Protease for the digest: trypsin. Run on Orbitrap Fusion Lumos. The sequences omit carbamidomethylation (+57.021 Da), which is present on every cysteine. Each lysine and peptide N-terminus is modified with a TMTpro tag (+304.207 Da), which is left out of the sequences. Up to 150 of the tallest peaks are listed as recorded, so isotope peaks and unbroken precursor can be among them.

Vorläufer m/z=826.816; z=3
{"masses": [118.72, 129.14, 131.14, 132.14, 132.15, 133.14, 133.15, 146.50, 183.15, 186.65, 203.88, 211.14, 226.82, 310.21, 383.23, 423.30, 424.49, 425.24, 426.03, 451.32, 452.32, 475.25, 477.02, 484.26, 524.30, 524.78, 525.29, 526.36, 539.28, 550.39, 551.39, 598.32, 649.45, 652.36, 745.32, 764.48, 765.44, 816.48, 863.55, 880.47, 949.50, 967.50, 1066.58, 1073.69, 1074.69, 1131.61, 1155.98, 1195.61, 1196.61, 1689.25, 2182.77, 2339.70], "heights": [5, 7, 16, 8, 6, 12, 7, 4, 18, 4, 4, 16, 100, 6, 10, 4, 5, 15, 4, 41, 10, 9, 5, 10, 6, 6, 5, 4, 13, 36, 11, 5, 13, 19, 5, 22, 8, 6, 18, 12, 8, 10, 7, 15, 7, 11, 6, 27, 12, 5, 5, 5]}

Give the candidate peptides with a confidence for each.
{"SM[+15.9949]LLDSVEPLPLVDVVK": 0.99}

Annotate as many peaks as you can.
129.14 (tag reporter); 131.14 (tag reporter); 132.14 (tag reporter); 132.15 (tag reporter); 133.14 (tag reporter); 133.15 (tag reporter); 183.15 (internal-PL-CO); 211.14 (internal-PL); 310.21 (internal-PLV); 425.24 (internal-PLVD); 451.32 (y1+); 452.32 (y1+ iso1); 524.30 (internal-PLVDV); 539.28 (b2+); 550.39 (y2+); 551.39 (y2+ iso1); 649.45 (y3+); 652.36 (b3+); 764.48 (y4+); 765.44 (b4+); 816.48 (b5-CH4SO+); 863.55 (y5+); 880.47 (b5+); 949.50 (b6-H2O+); 967.50 (b6+); 1066.58 (b7+); 1073.69 (y7+); 1074.69 (y7+ iso1); 1131.61 (b8-CH4SO+); 1195.61 (b8+); 1196.61 (b8+ iso1)

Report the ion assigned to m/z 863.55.
mz=863.55; ion=y5+; description=the last 5 residues (VDVVK), charge 1+

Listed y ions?
y1, y2, y3, y4, y5 and y7.

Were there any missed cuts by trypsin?
None.